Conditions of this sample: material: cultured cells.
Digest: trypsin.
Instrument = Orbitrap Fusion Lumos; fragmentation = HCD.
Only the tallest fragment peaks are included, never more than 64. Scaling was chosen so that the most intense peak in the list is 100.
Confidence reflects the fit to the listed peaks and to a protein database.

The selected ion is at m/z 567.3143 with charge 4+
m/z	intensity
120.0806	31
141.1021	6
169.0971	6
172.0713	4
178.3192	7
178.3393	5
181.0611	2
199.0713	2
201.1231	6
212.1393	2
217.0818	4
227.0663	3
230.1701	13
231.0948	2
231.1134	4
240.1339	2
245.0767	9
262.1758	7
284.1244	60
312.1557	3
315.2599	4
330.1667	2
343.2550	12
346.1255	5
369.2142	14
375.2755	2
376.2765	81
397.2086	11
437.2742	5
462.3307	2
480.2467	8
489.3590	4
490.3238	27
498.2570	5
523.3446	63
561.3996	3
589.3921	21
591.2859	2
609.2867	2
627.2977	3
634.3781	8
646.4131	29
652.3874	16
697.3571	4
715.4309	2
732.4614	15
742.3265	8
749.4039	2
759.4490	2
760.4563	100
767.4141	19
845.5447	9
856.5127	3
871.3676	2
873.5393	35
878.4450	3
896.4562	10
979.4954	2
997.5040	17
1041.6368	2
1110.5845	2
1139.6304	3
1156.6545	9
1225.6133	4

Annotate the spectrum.
m/z 376.28: y1
m/z 523.34: y2
m/z 262.18: y2^2
m/z 652.39: y3
m/z 767.41: y4
m/z 896.46: y5
m/z 997.50: y6
m/z 1110.58: y7
m/z 1225.61: y8
m/z 697.36: y10^2
m/z 343.26: b1
m/z 490.32: b2
m/z 589.39: b3
m/z 646.41: b4
m/z 760.46: b5
m/z 873.54: b6
m/z 1041.64: b8
m/z 1156.65: b9
m/z 634.38: y3-H2O
m/z 749.40: y4-H2O
m/z 878.45: y5-H2O
m/z 979.50: y6-H2O
m/z 856.51: b6-NH3
m/z 1139.63: b9-NH3
m/z 315.26: a1
m/z 462.33: a2
m/z 561.40: a3
m/z 732.46: a5
m/z 845.54: a6
m/z 141.10: int. PA-CO
m/z 169.10: int. PA
m/z 172.07: int. GN
m/z 217.08: int. ED-CO
m/z 227.07: int. ED-H2O
m/z 245.08: int. ED
m/z 284.12: int. PAD
m/z 312.16: int. DIT-H2O
m/z 330.17: int. DIT
m/z 346.13: int. TED
m/z 397.21: int. LPAD
m/z 498.26: int. PADIT
m/z 627.30: int. PADITE
m/z 120.08: imm F
m/z 230.17: cleaved tag

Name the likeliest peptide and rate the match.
{"(tmt)-LFVGNLPADITEDEFK(tmt)": "99%"}

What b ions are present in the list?
b1, b2, b3, b4, b5, b6, b8 and b9.